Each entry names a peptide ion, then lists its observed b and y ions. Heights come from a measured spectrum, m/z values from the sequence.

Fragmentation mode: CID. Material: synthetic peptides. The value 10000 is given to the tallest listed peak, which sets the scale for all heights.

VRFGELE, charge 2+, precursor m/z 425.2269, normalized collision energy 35
148.060: 3601 <y1>
256.177: 3601 <b2>
261.145: 2700 <y2>
351.700: 2000 <b6 2+>
390.187: 200 <y3>
403.245: 300 <b3>
447.209: 500 <y4>
460.267: 400 <b4>
589.309: 3799 <b5>
594.277: 4900 <y5>
702.393: 10000 <b6>
750.378: 100 <y6>

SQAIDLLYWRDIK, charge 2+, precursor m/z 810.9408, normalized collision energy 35
260.197: 1700 <y2>
287.135: 2000 <b3>
375.224: 400 <y3>
400.219: 600 <b4>
497.279: 1000 <y7 2+>
515.246: 1500 <b5>
531.325: 1700 <y4>
553.821: 400 <y8 2+>
611.335: 700 <y9 2+>
623.833: 200 <b10 2+>
628.330: 1100 <b6>
667.877: 900 <y10 2+>
681.346: 300 <b11 2+>
703.396: 3000 <y11 2+>
717.404: 4199 <y5>
737.888: 200 <b12 2+>
741.414: 800 <b7>
767.425: 300 <y12 2+>
880.468: 7402 <y6>
904.477: 600 <b8>
993.552: 4900 <y7>
1090.557: 400 <b9>
1106.636: 6499 <y8>
1221.663: 4600 <y9>
1246.658: 1000 <b10>
1334.747: 1200 <y10>
1361.685: 10000 <b11>
1405.784: 1400 <y11>
1474.769: 2700 <b12>

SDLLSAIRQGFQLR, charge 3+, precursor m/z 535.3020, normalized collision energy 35
203.066: 400 <b2>
288.203: 100 <y2>
316.150: 1500 <b3>
416.262: 200 <y3>
429.234: 1899 <b4>
452.759: 900 <y7 2+>
492.777: 300 <b9 2+>
509.301: 1801 <y8 2+>
516.266: 400 <b5>
521.288: 300 <b10 2+>
544.820: 2200 <y9 2+>
563.330: 200 <y4>
587.304: 300 <b6>
588.336: 10000 <y10 2+>
594.822: 200 <b11 2+>
620.352: 300 <y5>
644.878: 5098 <y11 2+>
700.388: 200 <b7>
701.420: 3999 <y12 2+>
748.410: 500 <y6>
758.933: 100 <y13 2+>

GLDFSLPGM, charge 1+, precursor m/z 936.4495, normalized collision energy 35
304.133: 500 <y3>
417.217: 500 <y4>
520.240: 700 <b5>
633.324: 10000 <b6>
730.377: 200 <b7>
787.398: 300 <b8>

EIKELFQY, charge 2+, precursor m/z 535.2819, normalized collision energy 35
182.081: 10000 <y1>
243.134: 1000 <b2>
310.140: 5200 <y2>
371.229: 800 <b3>
414.219: 400 <y6 2+>
444.745: 3799 <b7 2+>
457.208: 6401 <y3>
470.761: 1000 <y7 2+>
500.271: 1200 <b4>
570.292: 1200 <y4>
613.356: 2600 <b5>
699.335: 1600 <y5>
760.424: 2200 <b6>
827.430: 3401 <y6>
888.483: 3999 <b7>

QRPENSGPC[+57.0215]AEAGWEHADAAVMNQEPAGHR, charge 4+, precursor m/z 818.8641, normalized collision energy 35
269.148: 300 <y5 2+>
285.167: 300 <b2>
303.483: 100 <y8 3+>
312.178: 200 <y2>
347.163: 200 <y9 3+>
356.672: 200 <b6 2+>
369.199: 400 <y3>
380.186: 100 <y10 3+>
382.220: 200 <b3>
385.183: 200 <b7 2+>
397.699: 200 <y7 2+>
427.544: 200 <y12 3+>
440.236: 500 <y4>
454.720: 700 <y8 2+>
465.886: 100 <y13 3+>
489.565: 200 <y14 3+>
511.262: 700 <b4>
513.725: 400 <b9 2+>
520.241: 1200 <y9 2+>
535.251: 300 <y15 3+>
537.289: 10000 <y5>
549.243: 800 <b10 2+>
569.775: 1000 <y10 2+>
578.266: 300 <y16 3+>
602.925: 400 <b16 3+>
605.293: 900 <y11 2+>
613.765: 900 <b11 2+>
625.305: 600 <b5>
626.604: 500 <b17 3+>
640.812: 1801 <y12 2+>
649.283: 1600 <b12 2+>
659.299: 900 <y18 3+>
664.947: 500 <b18 3+>
666.332: 3799 <y6>
677.794: 1000 <b13 2+>
682.978: 1300 <y19 3+>
688.626: 1200 <b19 3+>
698.325: 600 <y13 2+>
712.337: 1600 <b6>
725.992: 1300 <y20 3+>
733.844: 1100 <y14 2+>
745.328: 1400 <b21 3+>
749.671: 1400 <y21 3+>
769.359: 2200 <b7>
770.833: 1600 <b14 2+>
789.008: 1200 <b22 3+>
794.390: 3000 <y7>
802.373: 4099 <y15 2+>
827.022: 300 <b23 3+>
835.355: 900 <b15 2+>
854.373: 900 <y24 3+>
866.411: 100 <b8>
866.895: 800 <y16 2+>
869.708: 2500 <b24 3+>
883.384: 700 <y25 3+>
903.884: 700 <b16 2+>
908.433: 3501 <y8>
912.722: 2400 <b25 3+>
921.398: 700 <y26 3+>
939.403: 800 <b17 2+>
945.073: 800 <b26 3+>
959.934: 1801 <y17 2+>
964.412: 300 <y27 3+>
968.752: 700 <b27 3+>
987.759: 600 <b28 3+>
988.445: 5801 <y18 2+>
996.916: 2300 <b18 2+>
1023.964: 4099 <y19 2+>
1026.442: 700 <b9>
1032.435: 1500 <b19 2+>
1033.446: 1801 <b29 3+>
1039.474: 1600 <y9>
1048.797: 1100 <y29 3+>
1067.953: 5200 <b20 2+>
1088.485: 1300 <y20 2+>
1097.479: 600 <b10>
1117.488: 5698 <b21 2+>
1124.003: 900 <y21 2+>
1138.542: 600 <y10>
1183.008: 2400 <b22 2+>
1204.019: 500 <y22 2+>
1209.579: 400 <y11>
1226.522: 500 <b11>
1240.029: 600 <b23 2+>
1252.545: 300 <y23 2+>
1280.616: 500 <y12>
1297.559: 400 <b12>
1304.059: 200 <b24 2+>
1354.580: 300 <b13>
1368.580: 1600 <b25 2+>
1381.593: 200 <y26 2+>
1540.660: 200 <b14>

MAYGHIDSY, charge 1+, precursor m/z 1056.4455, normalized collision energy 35
366.148: 200 <b3>
423.170: 500 <b4>
497.224: 200 <y4>
560.229: 4299 <b5>
634.283: 1600 <y5>
673.313: 10000 <b6>
691.305: 1801 <y6>
788.340: 6401 <b7>
854.368: 4199 <y7>
875.372: 5098 <b8>
925.405: 400 <y8>

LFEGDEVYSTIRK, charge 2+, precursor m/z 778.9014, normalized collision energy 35
261.160: 1538 <b2>
303.214: 923 <y2>
384.224: 154 <y6 2+>
390.202: 923 <b3>
416.298: 769 <y3>
447.224: 308 <b4>
498.280: 1230 <y8 2+>
517.346: 2615 <y4>
555.793: 461 <y9 2+>
562.251: 1692 <b5>
584.304: 5229 <y10 2+>
604.378: 6616 <y5>
648.825: 9844 <y11 2+>
691.293: 1692 <b6>
705.849: 1538 <b12 2+>
722.359: 5845 <y12 2+>
767.441: 10000 <y6>
790.362: 615 <b7>
866.509: 6309 <y7>
953.425: 1846 <b8>
995.552: 7075 <y8>
1040.457: 769 <b9>
1110.579: 1846 <y9>
1167.600: 6924 <y10>
1296.643: 5537 <y11>
1410.690: 1230 <b12>
1443.711: 154 <y12>

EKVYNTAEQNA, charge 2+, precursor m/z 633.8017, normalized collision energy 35
204.098: 1071 <y2>
258.145: 714 <b2>
332.156: 2856 <y3>
357.213: 1071 <b3>
461.199: 3572 <y4>
468.227: 1428 <b8 2+>
520.277: 3572 <b4>
532.236: 5356 <y5>
569.280: 1786 <y10 2+>
589.278: 10000 <b10 2+>
735.367: 4644 <b6>
747.327: 2142 <y7>
806.404: 7144 <b7>
910.390: 4644 <y8>
935.447: 7500 <b8>
1063.505: 5356 <b9>

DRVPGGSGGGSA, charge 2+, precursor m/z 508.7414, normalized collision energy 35
177.087: 200 <y2>
234.108: 200 <y3>
272.135: 1100 <b2>
291.130: 100 <y4>
348.151: 500 <y5>
371.204: 8901 <b3>
392.191: 300 <b9 2+>
420.702: 800 <b10 2+>
435.183: 500 <y6>
451.228: 500 <y11 2+>
464.218: 10000 <b11 2+>
468.257: 200 <b4>
492.205: 300 <y7>
525.278: 400 <b5>
549.226: 300 <y8>
582.299: 700 <b6>
646.279: 9502 <y9>
669.331: 900 <b7>
726.353: 500 <b8>
745.348: 1000 <y10>
783.374: 800 <b9>
840.396: 1200 <b10>